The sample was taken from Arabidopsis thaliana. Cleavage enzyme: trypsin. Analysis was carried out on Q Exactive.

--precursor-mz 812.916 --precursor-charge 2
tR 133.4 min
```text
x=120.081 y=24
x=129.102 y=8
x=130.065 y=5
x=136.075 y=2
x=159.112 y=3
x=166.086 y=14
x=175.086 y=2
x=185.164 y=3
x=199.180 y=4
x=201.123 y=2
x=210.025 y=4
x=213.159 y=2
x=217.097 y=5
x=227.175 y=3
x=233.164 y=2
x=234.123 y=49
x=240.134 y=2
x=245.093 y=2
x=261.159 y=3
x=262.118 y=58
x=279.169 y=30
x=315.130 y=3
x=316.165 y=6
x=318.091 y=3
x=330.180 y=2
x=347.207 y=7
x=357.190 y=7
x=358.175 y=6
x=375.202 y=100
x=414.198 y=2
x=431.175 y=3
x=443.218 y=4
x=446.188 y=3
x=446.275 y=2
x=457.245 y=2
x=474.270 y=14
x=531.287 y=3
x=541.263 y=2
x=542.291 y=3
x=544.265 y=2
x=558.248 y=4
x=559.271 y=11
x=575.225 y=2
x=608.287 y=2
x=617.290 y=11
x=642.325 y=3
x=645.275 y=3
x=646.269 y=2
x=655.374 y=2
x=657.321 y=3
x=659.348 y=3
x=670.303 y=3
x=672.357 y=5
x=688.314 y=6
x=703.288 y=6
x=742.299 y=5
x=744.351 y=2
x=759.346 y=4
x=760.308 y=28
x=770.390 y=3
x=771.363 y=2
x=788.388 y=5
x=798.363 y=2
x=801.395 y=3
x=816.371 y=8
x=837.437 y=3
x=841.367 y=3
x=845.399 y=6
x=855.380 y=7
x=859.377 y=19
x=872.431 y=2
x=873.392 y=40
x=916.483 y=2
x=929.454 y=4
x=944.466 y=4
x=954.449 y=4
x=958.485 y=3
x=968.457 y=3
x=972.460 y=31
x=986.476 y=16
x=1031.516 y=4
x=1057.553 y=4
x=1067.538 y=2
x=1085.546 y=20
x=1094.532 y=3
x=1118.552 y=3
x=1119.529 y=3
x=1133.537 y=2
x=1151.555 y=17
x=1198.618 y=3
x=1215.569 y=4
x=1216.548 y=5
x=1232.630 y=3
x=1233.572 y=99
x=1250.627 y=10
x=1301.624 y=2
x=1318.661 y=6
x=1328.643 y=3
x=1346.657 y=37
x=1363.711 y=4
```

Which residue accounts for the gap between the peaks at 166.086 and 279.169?
The interval measures 113.083 and matches leucine or isoleucine (L/I), residue mass 113.084.

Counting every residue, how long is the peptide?
It has 15 residues.

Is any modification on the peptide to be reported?
None.

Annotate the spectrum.
120.081: immonium F | 166.086: y(1) | 185.164: int. LV-CO | 199.180: int. II-CO | 213.159: int. LV | 227.175: int. II | 234.123: a(2) | 245.093: b(2)-NH3 | 261.159: y(2)-H2O | 262.118: b(2) | 279.169: y(2) | 315.130: int. GGAE | 318.091: int. DSD | 347.207: a(3) | 357.190: b(3)-H2O | 358.175: b(3)-NH3 | 375.202: b(3) | 431.175: int. DSDI | 446.188: int. KDSD | 446.275: a(4) | 457.245: b(4)-NH3 | 474.270: b(4) | 531.287: b(5) | 608.287: b(12)-H2O^2 | 617.290: b(12)^2 | 642.325: b(7)-NH3 | 659.348: b(7) | 770.390: b(8)-H2O | 771.363: b(8)-NH3 | 788.388: b(8) | 837.437: y(7) | 916.483: b(9) | 1031.516: b(10) | 1094.532: y(10) | 1118.552: b(11) | 1133.537: y(11)-H2O | 1151.555: y(11) | 1215.569: b(12)-H2O | 1216.548: b(12)-NH3 | 1233.572: b(12) | 1250.627: y(12) | 1318.661: a(13) | 1328.643: b(13)-H2O | 1346.657: b(13) | 1363.711: y(13)

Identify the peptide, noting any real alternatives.
NFLVGGAEKDSDIIF - 0.99

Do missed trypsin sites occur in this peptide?
1; cleavage was missed after K9.

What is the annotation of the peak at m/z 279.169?
m/z 279.169 corresponds to y(2), i.e. the last 2 residues (IF), charge 1+.